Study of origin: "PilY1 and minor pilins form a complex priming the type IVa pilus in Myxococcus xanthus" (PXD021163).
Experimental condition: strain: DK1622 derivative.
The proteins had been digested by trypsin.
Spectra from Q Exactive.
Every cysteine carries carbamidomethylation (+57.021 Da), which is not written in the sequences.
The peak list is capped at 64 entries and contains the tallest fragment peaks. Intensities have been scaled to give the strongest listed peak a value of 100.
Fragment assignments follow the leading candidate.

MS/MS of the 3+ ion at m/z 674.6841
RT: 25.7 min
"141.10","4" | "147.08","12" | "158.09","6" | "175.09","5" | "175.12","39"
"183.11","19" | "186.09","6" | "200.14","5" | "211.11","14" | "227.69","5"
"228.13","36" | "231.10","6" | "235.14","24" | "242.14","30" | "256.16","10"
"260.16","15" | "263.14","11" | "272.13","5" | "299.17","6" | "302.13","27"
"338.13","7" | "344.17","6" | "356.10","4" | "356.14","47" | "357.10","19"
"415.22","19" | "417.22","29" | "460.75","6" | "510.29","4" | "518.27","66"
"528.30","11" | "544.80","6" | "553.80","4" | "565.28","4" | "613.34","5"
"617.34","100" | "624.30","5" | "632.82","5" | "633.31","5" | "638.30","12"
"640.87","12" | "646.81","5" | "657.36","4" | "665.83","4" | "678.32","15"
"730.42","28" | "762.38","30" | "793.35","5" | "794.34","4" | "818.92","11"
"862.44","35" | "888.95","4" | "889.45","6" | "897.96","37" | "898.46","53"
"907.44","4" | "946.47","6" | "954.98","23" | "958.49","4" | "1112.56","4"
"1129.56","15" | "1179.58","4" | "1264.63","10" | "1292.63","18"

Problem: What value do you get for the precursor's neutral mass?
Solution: Subtract 1.00728 from the m/z and multiply the result by 3: 2021.030 Da.

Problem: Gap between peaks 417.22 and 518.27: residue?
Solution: The difference is 101.05, which corresponds to threonine (T), residue mass 101.05.

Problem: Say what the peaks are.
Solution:
y1-NH3	158.09
y1	175.12
internal NA	186.09
a2	200.14
b2-NH3	211.11
b2	228.13
y2-NH3	272.13
b3	299.17
y4	417.22
y5	518.27
b11^2	565.28
y6	617.34
b12-NH3^2	638.30
b12^2	646.81
y7	730.42
y14^2	762.38
y15^2	818.92
y16^2	862.44
y17-H2O^2	888.95
y17-NH3^2	889.45
y17^2	897.96
y17^2+i	898.46
y18-NH3^2	946.47
y18^2	954.98
b9	958.49
b11	1129.56
a12	1264.63
b12	1292.63

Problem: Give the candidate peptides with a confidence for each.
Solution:
1) LNASISRSEGNYIVTGANR - 0.99

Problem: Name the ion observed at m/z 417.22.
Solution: mz=417.22; ion=y4; description=the last 4 residues (GANR), charge 1+

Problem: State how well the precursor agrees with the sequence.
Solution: Expected m/z 674.6836; deviation +0.7 ppm.